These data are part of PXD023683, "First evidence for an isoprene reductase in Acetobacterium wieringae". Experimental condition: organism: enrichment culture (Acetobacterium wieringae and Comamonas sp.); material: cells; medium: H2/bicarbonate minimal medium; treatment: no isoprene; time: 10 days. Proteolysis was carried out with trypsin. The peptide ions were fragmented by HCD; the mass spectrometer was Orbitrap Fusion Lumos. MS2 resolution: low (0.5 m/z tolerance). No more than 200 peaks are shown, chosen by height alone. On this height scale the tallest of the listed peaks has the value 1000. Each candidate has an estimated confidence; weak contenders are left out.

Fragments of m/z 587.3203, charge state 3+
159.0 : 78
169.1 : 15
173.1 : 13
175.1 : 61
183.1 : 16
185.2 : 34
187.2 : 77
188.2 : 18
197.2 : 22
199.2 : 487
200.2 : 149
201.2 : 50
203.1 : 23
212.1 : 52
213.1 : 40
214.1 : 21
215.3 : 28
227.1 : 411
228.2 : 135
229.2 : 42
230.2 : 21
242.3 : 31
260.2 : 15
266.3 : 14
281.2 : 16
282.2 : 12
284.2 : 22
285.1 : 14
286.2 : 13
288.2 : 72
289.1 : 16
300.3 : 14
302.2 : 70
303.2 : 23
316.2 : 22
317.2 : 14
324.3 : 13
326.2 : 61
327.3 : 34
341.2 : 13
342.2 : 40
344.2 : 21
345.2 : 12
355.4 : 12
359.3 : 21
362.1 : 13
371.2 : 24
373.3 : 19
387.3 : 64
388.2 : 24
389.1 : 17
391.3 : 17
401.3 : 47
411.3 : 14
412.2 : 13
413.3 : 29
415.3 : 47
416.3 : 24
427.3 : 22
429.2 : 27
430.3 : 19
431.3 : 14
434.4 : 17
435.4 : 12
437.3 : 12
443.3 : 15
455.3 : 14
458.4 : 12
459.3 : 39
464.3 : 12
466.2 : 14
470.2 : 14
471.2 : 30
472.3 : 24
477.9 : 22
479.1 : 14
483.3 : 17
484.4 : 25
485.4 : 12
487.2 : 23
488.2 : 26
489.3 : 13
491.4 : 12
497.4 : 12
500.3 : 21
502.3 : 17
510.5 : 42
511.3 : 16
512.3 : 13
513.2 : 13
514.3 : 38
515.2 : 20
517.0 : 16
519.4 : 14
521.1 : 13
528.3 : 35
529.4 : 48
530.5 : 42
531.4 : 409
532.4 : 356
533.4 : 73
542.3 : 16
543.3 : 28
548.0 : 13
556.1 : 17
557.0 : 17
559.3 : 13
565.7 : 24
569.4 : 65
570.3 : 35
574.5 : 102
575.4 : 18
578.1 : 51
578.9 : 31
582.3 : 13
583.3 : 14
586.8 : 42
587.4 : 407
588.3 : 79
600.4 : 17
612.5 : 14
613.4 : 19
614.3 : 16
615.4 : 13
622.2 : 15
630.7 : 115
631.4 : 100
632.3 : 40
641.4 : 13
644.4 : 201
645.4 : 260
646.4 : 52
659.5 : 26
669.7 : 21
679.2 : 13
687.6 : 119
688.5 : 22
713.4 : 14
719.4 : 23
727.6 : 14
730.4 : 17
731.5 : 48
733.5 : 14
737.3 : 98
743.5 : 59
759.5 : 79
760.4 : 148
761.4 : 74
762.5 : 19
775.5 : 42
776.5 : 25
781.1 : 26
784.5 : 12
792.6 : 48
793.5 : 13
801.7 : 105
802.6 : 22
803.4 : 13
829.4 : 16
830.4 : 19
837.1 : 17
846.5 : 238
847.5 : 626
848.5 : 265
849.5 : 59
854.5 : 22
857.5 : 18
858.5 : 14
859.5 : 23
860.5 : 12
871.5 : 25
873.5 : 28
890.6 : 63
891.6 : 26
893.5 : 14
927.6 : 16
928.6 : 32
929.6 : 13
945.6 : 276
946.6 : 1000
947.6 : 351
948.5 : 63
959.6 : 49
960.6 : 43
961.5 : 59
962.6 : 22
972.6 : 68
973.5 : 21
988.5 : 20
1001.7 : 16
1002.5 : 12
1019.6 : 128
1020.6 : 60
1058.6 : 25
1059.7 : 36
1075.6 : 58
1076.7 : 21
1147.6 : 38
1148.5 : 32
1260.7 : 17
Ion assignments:
175.1: y1
401.3: y3
631.4: y5
775.5: y7
890.6: y8
1019.6: y9
1147.6: y10
574.5: y10++
630.7: y11++
687.6: y12++
801.7: y14++
159.0: b2
387.3: b4
500.3: b5
737.3: y13++ or b14++
388.2: b4 isotope
632.3: y5 isotope
776.5: y7 isotope
891.6: y8 isotope
1020.6: y9 isotope
1148.5: y10 isotope
Matches:
* SAEVLLKEDGSTELIR	good, 90%
Modifications: none
Formula: C75H130N20O28
Theoretical neutral mass: 1758.9363 Da
Share of listed intensity explained: 12%
Bonds covered: 10 of 15
Precursor neutral mass: 1758.939 Da